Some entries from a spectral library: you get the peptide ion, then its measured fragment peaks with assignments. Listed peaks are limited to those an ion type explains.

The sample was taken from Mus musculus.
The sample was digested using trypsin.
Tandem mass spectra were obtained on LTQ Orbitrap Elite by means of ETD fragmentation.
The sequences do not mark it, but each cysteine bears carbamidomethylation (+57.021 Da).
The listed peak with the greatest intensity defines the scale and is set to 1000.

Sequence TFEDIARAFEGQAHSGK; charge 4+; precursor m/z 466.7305
1471.734	306 <z14+H>
1453.700	171 <c13>
1197.588	261 <c10>
1068.552	189 <c9>
1016.482	159 <z10+H>
1015.467	82 <z10>
868.415	747 <c16++ isotope>
867.914	544 <c16++>
850.444	278 <c7>
839.406	114 <c15++>
800.380	216 <z15++>
797.370	292 <z8>
795.885	557 <c14++>
736.364	947 <z14++ isotope>
735.863	945 <z14++>
727.859	383 <c13++ isotope>
727.357	365 <c13++>
694.341	335 <c6>
691.839	408 <c12++>
668.325	207 <z7>
627.807	345 <c11++>
599.298	225 <c10++>
586.290	398 <z11++>
534.777	236 <c9++>
508.240	273 <z10++>
483.243	434 <z5>
472.722	107 <z9++>
413.213	225 <z4+H>
412.205	371 <z4>
399.187	266 <z8++>
395.192	1000 <c3>
334.665	407 <z7++>
306.154	184 <z6++>
275.147	679 <z3>
266.150	194 <c2>
147.112	94 <y1>
131.094	255 <z1>
Confidence: 0.99